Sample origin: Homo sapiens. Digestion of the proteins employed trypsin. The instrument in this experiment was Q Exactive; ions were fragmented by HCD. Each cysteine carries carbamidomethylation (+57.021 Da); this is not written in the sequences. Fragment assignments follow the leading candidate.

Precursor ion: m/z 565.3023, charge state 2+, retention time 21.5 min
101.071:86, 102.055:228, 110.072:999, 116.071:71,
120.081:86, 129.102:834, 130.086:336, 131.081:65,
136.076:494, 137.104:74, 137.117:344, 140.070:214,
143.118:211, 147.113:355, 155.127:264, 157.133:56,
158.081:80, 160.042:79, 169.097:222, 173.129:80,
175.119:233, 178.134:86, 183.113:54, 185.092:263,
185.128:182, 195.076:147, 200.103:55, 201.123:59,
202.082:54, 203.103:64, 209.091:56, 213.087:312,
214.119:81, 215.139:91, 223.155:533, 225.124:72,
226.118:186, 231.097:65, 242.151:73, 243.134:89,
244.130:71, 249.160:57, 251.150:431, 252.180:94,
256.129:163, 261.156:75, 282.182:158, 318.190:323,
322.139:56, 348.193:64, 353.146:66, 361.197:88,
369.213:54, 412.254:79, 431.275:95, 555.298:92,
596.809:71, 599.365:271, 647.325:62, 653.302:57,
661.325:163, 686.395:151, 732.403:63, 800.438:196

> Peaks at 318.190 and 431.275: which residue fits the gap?
The residue mass of leucine or isoleucine (L/I) is 113.084, which matches the gap of 113.085.

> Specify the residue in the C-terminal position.
Lysine, i.e. K.

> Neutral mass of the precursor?
Neutral mass: 1128.590 Da; formula: (m/z − 1.00728) × 2.

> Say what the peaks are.
m/z 155.127: y1 +K[Label:13C(6)15N(2)]
m/z 318.190: y2 +Y
m/z 431.275: y3 +I
m/z 599.365: y5 +PA
m/z 686.395: y6 +S
m/z 800.438: y7 +N
m/z 231.097: b2 +ET
m/z 137.117: y1-H2O
m/z 213.087: b2-H2O
m/z 102.055: a1
m/z 203.103: a2
m/z 256.129: int. SPA
m/z 282.182: int. PAI
m/z 348.193: int. AIY
m/z 369.213: int. SPAI
m/z 136.076: immonium Y

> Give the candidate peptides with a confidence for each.
ETVNSPAIYK[Label:13C(6)15N(2)]
Estimated probability: 0.99

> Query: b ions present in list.
b2.

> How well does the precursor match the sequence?
The error is -0.5 ppm, given a calculated m/z of 565.3026.

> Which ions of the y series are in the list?
y1, y2, y3, y5, y6 and y7.